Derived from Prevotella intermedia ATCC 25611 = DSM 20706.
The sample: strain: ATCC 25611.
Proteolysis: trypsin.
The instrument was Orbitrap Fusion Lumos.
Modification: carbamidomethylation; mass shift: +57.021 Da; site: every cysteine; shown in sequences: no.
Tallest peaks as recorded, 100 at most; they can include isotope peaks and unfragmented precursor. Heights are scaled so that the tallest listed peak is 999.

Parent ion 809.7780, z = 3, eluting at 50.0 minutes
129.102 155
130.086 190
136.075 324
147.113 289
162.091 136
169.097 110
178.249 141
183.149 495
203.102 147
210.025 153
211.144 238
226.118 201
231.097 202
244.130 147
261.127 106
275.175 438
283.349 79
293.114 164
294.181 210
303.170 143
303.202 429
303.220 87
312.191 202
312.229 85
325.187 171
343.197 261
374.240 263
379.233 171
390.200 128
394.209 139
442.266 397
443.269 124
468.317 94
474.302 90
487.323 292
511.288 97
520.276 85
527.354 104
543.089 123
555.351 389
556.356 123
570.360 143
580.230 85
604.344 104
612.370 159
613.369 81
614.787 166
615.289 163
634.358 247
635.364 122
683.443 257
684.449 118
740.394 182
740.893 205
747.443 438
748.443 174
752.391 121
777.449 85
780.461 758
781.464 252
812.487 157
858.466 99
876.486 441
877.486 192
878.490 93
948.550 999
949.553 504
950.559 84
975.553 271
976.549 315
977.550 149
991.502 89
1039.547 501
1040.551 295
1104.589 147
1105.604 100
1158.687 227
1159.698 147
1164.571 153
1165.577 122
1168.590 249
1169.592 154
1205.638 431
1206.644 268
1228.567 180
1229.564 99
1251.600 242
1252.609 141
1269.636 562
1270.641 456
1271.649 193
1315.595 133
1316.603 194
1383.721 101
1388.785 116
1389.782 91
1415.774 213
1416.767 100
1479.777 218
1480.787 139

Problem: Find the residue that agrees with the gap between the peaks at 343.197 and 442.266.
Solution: The step is 99.069; valine (V) has residue mass 99.068 and matches it.

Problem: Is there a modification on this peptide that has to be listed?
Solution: Yes, it is modified: oxidation on M18.

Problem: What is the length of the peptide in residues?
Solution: 23 residues.

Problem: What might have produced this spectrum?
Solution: DKVVIGPAPAPITEYELM[Oxidation]IAGVK
How sure: 0.99

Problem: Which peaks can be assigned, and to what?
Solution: 129.102 -> y1-H2O; 130.086 -> y1-NH3; 136.075 -> immonium Y; 147.113 -> y1; 169.097 -> internal PA; 183.149 -> internal PI-CO; 203.102 -> internal TE-CO; 211.144 -> internal PI; 226.118 -> b2-H2O; 231.097 -> internal TE; 244.130 -> b2; 261.127 -> internal LM[Oxidation]; 293.114 -> internal EY; 294.181 -> internal PIT-H2O; 303.202 -> y3; 312.191 -> internal PIT; 312.229 -> internal VVI; 325.187 -> b3-H2O; 343.197 -> b3; 374.240 -> y4; 379.233 -> internal PAPI; 442.266 -> b4; 443.269 -> b4 isotope; 487.323 -> y5; 520.276 -> y9++; 527.354 -> a5; 555.351 -> b5; 556.356 -> b5 isotope; 570.360 -> y6-CH4SO; 612.370 -> b6; 613.369 -> b6 isotope; 634.358 -> y6; 635.364 -> y6 isotope; 683.443 -> y7-CH4SO; 684.449 -> y7-CH4SO isotope; 740.394 -> y13++; 740.893 -> y13++ isotope; 747.443 -> y7; 748.443 -> y7 isotope; 780.461 -> b8; 781.464 -> b8 isotope; 812.487 -> y8-CH4SO; 876.486 -> y8; 877.486 -> y8 isotope; 878.490 -> y8 2nd isotope; 948.550 -> b10; 949.553 -> b10 isotope; 950.559 -> b10 2nd isotope; 975.553 -> y9-CH4SO; 976.549 -> y9-CH4SO isotope; 977.550 -> y9-CH4SO 2nd isotope; 1039.547 -> y9; 1040.551 -> y9 isotope; 1104.589 -> y10-CH4SO; 1158.687 -> b12; 1159.698 -> b12 isotope; 1168.590 -> y10; 1169.592 -> y10 isotope; 1205.638 -> y11-CH4SO; 1206.644 -> y11-CH4SO isotope; 1269.636 -> y11; 1270.641 -> y11 isotope; 1271.649 -> y11 2nd isotope; 1388.785 -> b14; 1389.782 -> b14 isotope; 1415.774 -> y13-CH4SO; 1416.767 -> y13-CH4SO isotope; 1479.777 -> y13; 1480.787 -> y13 isotope

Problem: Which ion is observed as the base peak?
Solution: mz=948.550; ion=b10; description=the first 10 residues (DKVVIGPAPA), charge 1+